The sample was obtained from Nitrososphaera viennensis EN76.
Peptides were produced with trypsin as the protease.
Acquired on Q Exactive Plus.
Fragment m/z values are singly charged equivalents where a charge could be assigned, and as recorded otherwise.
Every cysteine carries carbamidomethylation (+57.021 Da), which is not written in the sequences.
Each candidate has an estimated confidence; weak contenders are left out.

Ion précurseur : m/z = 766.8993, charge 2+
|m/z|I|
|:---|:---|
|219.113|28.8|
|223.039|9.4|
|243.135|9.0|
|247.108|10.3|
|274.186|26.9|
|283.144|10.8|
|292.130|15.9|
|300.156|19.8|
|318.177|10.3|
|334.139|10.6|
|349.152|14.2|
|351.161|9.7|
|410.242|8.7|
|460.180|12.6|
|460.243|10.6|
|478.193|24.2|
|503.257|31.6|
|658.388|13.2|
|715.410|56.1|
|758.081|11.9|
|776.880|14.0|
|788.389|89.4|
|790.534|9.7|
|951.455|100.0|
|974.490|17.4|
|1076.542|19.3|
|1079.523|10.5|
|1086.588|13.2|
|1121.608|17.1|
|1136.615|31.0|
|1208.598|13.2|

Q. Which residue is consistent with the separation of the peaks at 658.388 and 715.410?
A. Between the peaks lies a gap of 57.022, matching glycine (G), for which the residue mass is 57.021.

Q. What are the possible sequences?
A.
1) LGEFEEIGVVADVR - 99%

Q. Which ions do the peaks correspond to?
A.
y(2)	274.186
b(3)	300.156
internal GEF	334.139
y(4)	460.243
y(6)	658.388
y(7)	715.410
b(9)	974.490
y(10)	1086.588

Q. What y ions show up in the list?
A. y2, y4, y6, y7 and y10.

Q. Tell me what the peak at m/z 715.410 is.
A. Assignment for m/z 715.410: y(7), i.e. the last 7 residues (GVVADVR), charge 1+.

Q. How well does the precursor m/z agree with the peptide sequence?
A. The calculated m/z is 766.9014, so the error is -2.7 ppm.

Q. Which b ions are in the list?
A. b3 and b9.